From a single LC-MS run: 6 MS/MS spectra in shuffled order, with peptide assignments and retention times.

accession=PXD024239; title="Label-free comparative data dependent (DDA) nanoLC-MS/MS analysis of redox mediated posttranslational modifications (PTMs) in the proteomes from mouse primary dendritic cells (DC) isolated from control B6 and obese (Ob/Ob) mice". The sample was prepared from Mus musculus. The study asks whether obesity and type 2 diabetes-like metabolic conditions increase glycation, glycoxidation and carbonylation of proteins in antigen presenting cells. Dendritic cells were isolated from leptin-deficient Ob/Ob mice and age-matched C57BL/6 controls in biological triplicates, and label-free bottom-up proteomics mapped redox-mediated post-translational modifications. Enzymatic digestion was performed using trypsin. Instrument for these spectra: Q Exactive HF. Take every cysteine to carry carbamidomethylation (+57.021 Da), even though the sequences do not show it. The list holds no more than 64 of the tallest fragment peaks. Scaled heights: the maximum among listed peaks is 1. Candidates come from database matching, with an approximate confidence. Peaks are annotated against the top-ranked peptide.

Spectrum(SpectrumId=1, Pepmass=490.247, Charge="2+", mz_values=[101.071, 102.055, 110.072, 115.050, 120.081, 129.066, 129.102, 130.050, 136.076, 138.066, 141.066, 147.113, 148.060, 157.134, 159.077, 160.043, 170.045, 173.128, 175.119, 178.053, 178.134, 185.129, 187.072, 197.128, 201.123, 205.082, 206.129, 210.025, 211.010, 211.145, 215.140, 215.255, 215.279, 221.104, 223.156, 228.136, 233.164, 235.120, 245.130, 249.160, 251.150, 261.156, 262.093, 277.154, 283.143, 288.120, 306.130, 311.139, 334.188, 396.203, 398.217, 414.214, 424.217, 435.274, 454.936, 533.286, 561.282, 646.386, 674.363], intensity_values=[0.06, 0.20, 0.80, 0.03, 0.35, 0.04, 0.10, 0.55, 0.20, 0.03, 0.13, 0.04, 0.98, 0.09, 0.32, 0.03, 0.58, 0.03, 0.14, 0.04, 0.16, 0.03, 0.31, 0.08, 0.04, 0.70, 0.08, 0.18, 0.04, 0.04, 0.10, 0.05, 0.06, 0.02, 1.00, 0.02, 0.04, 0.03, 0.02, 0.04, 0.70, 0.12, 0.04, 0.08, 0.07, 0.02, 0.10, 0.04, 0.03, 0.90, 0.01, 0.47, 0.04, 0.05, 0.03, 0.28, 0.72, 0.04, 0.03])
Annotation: 148.060 y1; 205.082 y2; 306.130 y3; 251.150 b2; 414.214 b3; 561.282 b4; 674.363 b5; 130.050 y1-H2O; 187.072 y2-H2O; 288.120 y3-H2O; 396.203 b3-H2O; 223.156 a2; 533.286 a4; 141.066 internal TG-H2O; 159.077 internal TG; 197.128 internal IT-H2O; 215.140 internal IT; 249.160 internal IY-CO; 277.154 internal IY; 283.143 internal YF-CO; 311.139 internal YF; 102.055 immonium E; 110.072 immonium H; 120.081 immonium F; 136.076 immonium Y
Best candidate: HIYFITGE (confidence 0.99)
Recorded at 43.5 min

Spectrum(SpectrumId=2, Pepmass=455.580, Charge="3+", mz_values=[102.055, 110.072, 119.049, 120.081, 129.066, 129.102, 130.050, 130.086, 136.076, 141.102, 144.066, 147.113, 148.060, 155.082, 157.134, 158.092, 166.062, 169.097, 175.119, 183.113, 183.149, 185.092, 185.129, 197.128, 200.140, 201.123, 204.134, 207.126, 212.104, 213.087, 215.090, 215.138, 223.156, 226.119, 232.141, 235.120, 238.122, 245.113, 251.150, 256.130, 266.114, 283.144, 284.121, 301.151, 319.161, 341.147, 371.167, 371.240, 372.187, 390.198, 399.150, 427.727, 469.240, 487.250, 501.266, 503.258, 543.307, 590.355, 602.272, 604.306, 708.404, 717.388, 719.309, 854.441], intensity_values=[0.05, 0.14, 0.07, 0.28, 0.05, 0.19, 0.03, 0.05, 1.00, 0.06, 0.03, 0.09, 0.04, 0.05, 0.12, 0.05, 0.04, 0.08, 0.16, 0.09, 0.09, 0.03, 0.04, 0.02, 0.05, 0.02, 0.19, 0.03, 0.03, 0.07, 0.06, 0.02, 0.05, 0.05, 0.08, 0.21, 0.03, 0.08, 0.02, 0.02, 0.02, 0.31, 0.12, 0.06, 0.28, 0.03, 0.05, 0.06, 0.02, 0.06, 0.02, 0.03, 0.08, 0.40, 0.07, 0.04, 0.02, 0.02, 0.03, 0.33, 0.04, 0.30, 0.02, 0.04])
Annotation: 175.119 y1; 232.141 y2; 503.258 y5; 604.306 y6; 717.388 y7; 854.441 y8; 427.727 y8++; 185.129 b2; 158.092 y1-NH3; 157.134 a2; 301.151 internal AGAT; 102.055 immonium E; 110.072 immonium H
Best candidate: IAGATPHITAAEGR (confidence 0.99)
Recorded at 22.6 min

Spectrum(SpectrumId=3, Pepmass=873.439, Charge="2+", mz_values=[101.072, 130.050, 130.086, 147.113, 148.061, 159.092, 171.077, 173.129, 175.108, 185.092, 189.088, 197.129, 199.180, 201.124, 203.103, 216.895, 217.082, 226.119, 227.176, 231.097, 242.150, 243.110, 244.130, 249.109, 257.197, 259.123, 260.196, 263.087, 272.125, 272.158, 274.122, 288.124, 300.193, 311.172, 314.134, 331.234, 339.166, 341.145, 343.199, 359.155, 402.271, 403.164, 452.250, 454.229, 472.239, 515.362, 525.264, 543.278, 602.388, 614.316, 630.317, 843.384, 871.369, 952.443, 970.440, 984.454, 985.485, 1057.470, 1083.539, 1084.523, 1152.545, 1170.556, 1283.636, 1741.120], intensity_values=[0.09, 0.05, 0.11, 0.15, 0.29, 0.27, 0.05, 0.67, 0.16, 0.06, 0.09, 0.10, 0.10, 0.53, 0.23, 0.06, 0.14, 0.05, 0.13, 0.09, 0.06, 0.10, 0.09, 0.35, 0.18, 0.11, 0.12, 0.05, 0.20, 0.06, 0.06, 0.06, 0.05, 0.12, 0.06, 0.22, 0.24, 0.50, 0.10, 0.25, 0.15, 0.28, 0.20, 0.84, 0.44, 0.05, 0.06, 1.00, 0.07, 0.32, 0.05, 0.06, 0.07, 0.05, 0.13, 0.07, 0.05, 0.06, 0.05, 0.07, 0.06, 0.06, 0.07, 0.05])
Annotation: 148.061 y1; 249.109 y2; 201.124 b2; 300.193 b3; 970.440 b10; 1057.470 b11; 1170.556 b12; 1283.636 b13; 130.050 y1-H2O; 231.097 y2-H2O; 1152.545 b12-H2O; 173.129 a2; 226.119 internal VSG-H2O; 244.130 internal VSG; 343.199 internal VVSG
Best candidate: TVVSGSCAAHSLLITTE (confidence 0.99)
Recorded at 45.9 min

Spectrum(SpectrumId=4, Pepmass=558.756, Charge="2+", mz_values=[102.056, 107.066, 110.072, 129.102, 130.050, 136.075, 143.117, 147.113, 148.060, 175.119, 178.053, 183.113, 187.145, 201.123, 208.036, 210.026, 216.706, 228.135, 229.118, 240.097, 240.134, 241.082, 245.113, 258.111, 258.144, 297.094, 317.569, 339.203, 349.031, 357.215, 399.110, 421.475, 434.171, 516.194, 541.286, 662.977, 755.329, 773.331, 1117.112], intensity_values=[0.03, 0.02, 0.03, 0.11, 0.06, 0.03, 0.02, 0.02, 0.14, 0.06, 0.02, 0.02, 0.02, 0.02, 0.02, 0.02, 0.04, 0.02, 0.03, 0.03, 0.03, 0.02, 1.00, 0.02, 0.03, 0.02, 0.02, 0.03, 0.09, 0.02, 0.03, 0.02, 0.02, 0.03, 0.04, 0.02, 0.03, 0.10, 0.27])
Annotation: 148.060 y1; 245.113 y2; 258.144 b2; 357.215 b3; 773.331 b7; 130.050 y1-H2O; 240.134 b2-H2O; 339.203 b3-H2O; 201.123 internal EV-CO; 229.118 internal EV; 102.056 immonium E
Best candidate: KEVEGDDVPE (confidence 0.99)
Recorded at 17.8 min

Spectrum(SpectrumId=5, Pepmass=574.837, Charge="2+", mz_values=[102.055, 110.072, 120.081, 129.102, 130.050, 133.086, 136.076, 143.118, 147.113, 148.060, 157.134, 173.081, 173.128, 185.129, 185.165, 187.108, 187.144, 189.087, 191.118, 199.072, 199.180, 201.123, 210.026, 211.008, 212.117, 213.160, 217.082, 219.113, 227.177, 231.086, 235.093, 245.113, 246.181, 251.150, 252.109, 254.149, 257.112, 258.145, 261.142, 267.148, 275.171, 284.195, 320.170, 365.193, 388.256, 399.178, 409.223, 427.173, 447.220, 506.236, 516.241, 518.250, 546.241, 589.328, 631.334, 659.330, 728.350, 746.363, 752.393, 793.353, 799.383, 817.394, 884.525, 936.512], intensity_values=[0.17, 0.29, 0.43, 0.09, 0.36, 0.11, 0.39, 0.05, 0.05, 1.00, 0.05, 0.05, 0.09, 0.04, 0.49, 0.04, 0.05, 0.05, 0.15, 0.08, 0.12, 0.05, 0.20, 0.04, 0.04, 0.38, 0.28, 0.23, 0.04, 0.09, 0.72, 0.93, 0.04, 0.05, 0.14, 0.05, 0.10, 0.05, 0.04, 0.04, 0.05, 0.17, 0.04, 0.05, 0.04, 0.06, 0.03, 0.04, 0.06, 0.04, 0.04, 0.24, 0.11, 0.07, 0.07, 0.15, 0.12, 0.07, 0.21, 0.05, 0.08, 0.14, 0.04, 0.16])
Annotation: 147.113 y1; 275.171 y2; 388.256 y3; 589.328 y6; 752.393 y7; 936.512 y9; 213.160 b2; 284.195 b3; 129.102 y1-H2O; 258.145 y2-NH3; 185.165 a2; 136.076 immonium Y
Best candidate: LVALYGGSLQK (confidence 0.99)
Recorded at 38.7 min

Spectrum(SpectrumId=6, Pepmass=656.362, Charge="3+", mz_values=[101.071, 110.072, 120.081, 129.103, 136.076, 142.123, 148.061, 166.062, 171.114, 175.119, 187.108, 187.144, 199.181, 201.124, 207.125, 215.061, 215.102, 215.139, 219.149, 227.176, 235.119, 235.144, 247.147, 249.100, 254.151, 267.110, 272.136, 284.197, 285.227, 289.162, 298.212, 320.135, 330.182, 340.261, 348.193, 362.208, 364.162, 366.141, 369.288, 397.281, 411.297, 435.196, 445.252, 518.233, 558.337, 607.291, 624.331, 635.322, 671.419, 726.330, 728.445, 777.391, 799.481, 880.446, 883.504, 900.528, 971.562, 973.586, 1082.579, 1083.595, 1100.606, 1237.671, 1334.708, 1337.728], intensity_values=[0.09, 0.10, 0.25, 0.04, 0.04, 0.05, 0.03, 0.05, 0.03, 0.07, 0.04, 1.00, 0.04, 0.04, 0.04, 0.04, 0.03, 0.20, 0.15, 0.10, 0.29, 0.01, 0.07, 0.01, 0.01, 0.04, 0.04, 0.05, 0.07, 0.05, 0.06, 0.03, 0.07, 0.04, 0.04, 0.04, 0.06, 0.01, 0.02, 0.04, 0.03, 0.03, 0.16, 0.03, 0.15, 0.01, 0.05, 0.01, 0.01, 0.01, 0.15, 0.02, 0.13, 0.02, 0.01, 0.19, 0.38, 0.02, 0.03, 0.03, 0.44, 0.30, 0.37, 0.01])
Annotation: 175.119 y1; 289.162 y2; 445.252 y4; 558.337 y5; 671.419 y6; 728.445 y7; 799.481 y8; 900.528 y9; 971.562 y10; 1100.606 y11; 1237.671 y12; 1334.708 y13; 215.139 b2; 362.208 b3; 272.136 y2-NH3; 883.504 y9-NH3; 187.144 a2; 171.114 internal GI; 199.181 internal II-CO; 201.124 internal VT; 207.125 internal PH-CO; 219.149 internal FV-CO; 227.176 internal II; 235.119 internal PH; 247.147 internal FV; 249.100 internal HE-H2O; 267.110 internal HE; 284.197 internal GII; 330.182 internal FVT-H2O; 348.193 internal FVT; 364.162 internal PHE; 435.196 internal APHE; 110.072 immonium H; 120.081 immonium F
Best candidate: TIFVTAPHEATAGIIGVNR (confidence 0.99)
Recorded at 49.0 min